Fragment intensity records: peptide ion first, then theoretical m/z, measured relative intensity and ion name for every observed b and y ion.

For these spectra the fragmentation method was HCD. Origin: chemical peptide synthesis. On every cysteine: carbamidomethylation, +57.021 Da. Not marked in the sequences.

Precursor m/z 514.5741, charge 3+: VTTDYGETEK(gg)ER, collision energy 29
175.119  15% = y(1)+
201.123  51% = b(2)+
273.653  2% = y(3)++
304.162  27% = y(2)+
338.175  3% = y(4)++
388.698  20% = y(5)++
417.198  6% = b(4)+
481.731  10% = y(7)++
546.299  60% = y(3)+
563.262  59% = y(8)++
580.261  3% = b(5)+
620.776  26% = y(9)++
637.283  3% = b(6)+
671.299  42% = y(10)++
675.342  54% = y(4)+
684.302  1% = b(11)++
721.823  25% = y(11)++
766.325  2% = b(7)+
776.390  93% = y(5)+
905.432  33% = y(6)+
962.454  100% = y(7)+
1125.517  31% = y(8)+
1240.544  16% = y(9)+

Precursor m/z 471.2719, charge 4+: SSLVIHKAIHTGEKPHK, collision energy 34
147.113  55% = y(1)+
175.071  62% = b(2)+
255.163  7% = y(4)++
284.172  20% = y(2)+
288.155  10% = b(3)+
319.187  7% = b(6)++
381.224  55% = y(3)+
387.224  8% = b(4)+
398.719  16% = y(7)++
461.593  55% = y(12)+++
467.249  26% = y(8)++
499.288  44% = y(13)+++
500.308  5% = b(5)+
509.319  17% = y(4)+
523.791  9% = y(9)++
532.311  51% = y(14)+++
559.309  37% = y(10)++
570.005  57% = y(15)+++
599.016  30% = y(16)+++
623.357  68% = y(11)++
638.362  7% = y(5)+
691.886  100% = y(12)++
695.383  41% = y(6)+
748.428  57% = y(13)++
796.431  54% = y(7)+
797.962  20% = y(14)++
933.490  20% = y(8)+
1046.574  9% = y(9)+
1117.611  20% = y(10)+
1245.706  7% = y(11)+

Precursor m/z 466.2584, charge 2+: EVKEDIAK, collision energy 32
147.113  6% = y(1)+
218.150  27% = y(2)+
229.118  18% = b(2)+
331.234  69% = y(3)+
352.203  59% = y(6)++
357.213  6% = b(3)+
401.737  20% = y(7)++
446.261  23% = y(4)+
486.256  17% = b(4)+
575.304  52% = y(5)+
601.283  26% = b(5)+
703.398  100% = y(6)+

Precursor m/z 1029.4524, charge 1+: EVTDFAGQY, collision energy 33
182.081  16% = y(1)+
229.118  80% = b(2)+
310.140  25% = y(2)+
330.166  20% = b(3)+
367.161  20% = y(3)+
438.198  12% = y(4)+
445.193  100% = b(4)+
592.261  47% = b(5)+
663.298  27% = b(6)+
720.320  12% = b(7)+

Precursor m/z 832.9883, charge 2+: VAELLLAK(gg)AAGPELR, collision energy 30
171.113  15% = b(2)+
175.119  7% = y(1)+
288.203  11% = y(2)+
300.155  38% = b(3)+
413.239  32% = b(4)+
478.270  3% = y(8)++
513.788  2% = y(9)++
514.298  20% = y(4)+
526.324  33% = b(5)+
570.330  7% = y(10)++
571.320  53% = y(5)+
626.872  5% = y(11)++
639.408  19% = b(6)+
642.357  42% = y(6)+
683.414  5% = y(12)++
710.445  14% = b(7)+
713.394  58% = y(7)+
747.936  5% = y(13)++
783.454  2% = y(14)++
952.583  9% = b(8)+
955.532  64% = y(8)+
1023.620  5% = b(9)+
1026.569  100% = y(9)+
1094.657  7% = b(10)+
1139.653  78% = y(10)+
1151.678  2% = b(11)+
1252.737  28% = y(11)+
1365.821  6% = y(12)+

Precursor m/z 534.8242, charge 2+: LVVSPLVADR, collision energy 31
175.119  13% = y(1)+
213.160  88% = b(2)+
287.171  1% = y(5)++
290.146  1% = y(2)+
312.228  14% = b(3)+
335.698  49% = y(6)++
361.183  6% = y(3)+
379.214  10% = y(7)++
399.260  7% = b(4)+
460.251  11% = y(4)+
573.336  7% = y(5)+
670.388  60% = y(6)+
757.420  63% = y(7)+
856.489  100% = y(8)+
955.557  4% = y(9)+

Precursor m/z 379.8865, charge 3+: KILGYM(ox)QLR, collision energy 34
175.119  72% = y(1)+
242.186  5% = b(2)+
282.152  3% = y(4)++
288.203  52% = y(2)+
355.270  7% = b(3)+
363.684  3% = y(5)++
412.292  25% = b(4)+
416.262  100% = y(3)+
482.270  22% = b(8)++
563.297  26% = y(4)+
575.355  40% = b(5)+
726.360  1% = y(5)+
783.382  5% = y(6)+